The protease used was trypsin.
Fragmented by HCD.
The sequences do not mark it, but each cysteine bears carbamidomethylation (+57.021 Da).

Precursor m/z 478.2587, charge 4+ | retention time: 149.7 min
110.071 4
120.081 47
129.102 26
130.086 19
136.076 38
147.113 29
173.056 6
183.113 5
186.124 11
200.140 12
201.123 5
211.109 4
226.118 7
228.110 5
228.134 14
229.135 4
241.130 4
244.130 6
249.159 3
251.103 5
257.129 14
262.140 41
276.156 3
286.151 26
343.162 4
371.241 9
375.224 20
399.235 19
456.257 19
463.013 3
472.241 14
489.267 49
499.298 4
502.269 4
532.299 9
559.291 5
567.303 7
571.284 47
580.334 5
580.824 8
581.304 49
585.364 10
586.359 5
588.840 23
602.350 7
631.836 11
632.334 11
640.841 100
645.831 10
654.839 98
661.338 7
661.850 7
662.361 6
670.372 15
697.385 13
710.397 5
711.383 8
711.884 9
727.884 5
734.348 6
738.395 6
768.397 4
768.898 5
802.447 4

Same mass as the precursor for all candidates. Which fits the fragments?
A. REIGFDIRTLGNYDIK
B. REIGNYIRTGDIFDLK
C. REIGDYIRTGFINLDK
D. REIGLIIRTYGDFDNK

C = REIGDYIRTGFINLDK.

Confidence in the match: 99%
What each peak is: 120.081 is imm F; 129.102 is y1-18; 130.086 is y1-17; 136.076 is imm Y; 147.113 is y1; 173.056 is internal GD; 200.140 is internal IN-28; 228.134 is internal IN; 244.130 is y2-18; 262.140 is y2; 286.151 is b2; 343.162 is internal NLD; 371.241 is a3; 375.224 is y3; 399.235 is b3; 456.257 is b4; 472.241 is y4-17; 489.267 is y4; 502.269 is b8^2; 532.299 is y9^2; 571.284 is b5; 581.304 is b10^2; 588.840 is y10^2; 602.350 is y5; 645.831 is b11-18^2; 654.839 is b11^2; 670.372 is y11^2; 711.383 is b12^2; 711.884 is b12^2 13C; 727.884 is y12^2; 734.348 is b6; 768.397 is b13^2; 768.898 is b13^2 13C